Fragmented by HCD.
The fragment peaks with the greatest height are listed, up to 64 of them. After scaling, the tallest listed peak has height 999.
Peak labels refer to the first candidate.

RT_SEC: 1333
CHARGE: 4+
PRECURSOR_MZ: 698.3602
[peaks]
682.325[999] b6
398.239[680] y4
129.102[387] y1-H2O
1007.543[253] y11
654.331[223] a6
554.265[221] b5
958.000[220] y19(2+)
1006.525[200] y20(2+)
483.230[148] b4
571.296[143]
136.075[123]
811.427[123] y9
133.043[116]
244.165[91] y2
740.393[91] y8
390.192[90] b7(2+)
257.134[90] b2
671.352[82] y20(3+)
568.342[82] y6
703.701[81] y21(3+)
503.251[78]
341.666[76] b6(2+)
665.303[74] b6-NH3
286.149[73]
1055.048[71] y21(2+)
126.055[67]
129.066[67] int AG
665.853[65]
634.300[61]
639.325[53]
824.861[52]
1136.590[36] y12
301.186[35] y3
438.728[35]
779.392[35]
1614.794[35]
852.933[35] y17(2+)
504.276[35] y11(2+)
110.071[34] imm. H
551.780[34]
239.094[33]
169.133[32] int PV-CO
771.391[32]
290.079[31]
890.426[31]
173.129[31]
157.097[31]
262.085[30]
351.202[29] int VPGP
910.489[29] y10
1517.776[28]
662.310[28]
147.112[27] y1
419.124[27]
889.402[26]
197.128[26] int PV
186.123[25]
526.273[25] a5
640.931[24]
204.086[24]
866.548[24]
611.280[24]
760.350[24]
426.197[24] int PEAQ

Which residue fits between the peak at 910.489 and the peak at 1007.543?
The residue matching the gap of 97.054 is proline (P), residue mass 97.053.

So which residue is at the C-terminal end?
It is lysine (K).

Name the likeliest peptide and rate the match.
1. (carb)-GRPEAQPPPLSSEHKEPVAGDAVPGPK (firm, 99%)

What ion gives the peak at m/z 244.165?
m/z 244.165 corresponds to y2, i.e. the last 2 residues (PK), charge 1+.

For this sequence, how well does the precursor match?
A theoretical m/z of 698.3597 puts the error at +0.7 ppm.

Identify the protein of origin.
Neurosecretory protein VGF (VGF, O15240), residues 26 to 52.